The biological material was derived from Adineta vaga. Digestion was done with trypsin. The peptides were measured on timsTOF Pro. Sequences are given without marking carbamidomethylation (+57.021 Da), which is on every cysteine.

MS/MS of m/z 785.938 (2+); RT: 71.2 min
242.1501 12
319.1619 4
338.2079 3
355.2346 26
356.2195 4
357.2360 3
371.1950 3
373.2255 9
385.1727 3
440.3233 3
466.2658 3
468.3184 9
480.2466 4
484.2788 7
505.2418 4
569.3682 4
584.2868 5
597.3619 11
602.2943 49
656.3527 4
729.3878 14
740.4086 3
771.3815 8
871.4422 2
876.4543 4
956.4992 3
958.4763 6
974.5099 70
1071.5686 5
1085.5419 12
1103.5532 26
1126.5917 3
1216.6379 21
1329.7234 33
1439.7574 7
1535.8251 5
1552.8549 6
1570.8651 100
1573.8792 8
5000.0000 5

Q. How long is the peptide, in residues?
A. It contains 13 residues.

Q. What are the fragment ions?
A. {"319.1619": "y3", "505.2418": "y4", "602.2943": "y5", "974.5099": "y8", "1103.5532": "y9", "1216.6379": "y10", "1329.7234": "y11", "729.3878": "y12(2+)", "242.1501": "b2", "355.2346": "b3", "468.3184": "b4", "597.3619": "b5", "584.2868": "y5-H2O", "956.4992": "y8-H2O", "1085.5419": "y9-H2O", "338.2079": "b3-NH3", "440.3233": "a4", "569.3682": "a5", "1570.8651": "p", "356.2195": "internal LLE", "373.2255": "internal PFK", "484.2788": "internal QLLE", "656.3527": "internal PFKPW", "771.3815": "internal PFKPWD"}

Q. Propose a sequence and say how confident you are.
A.
- LQLLEPFKPWDGK, high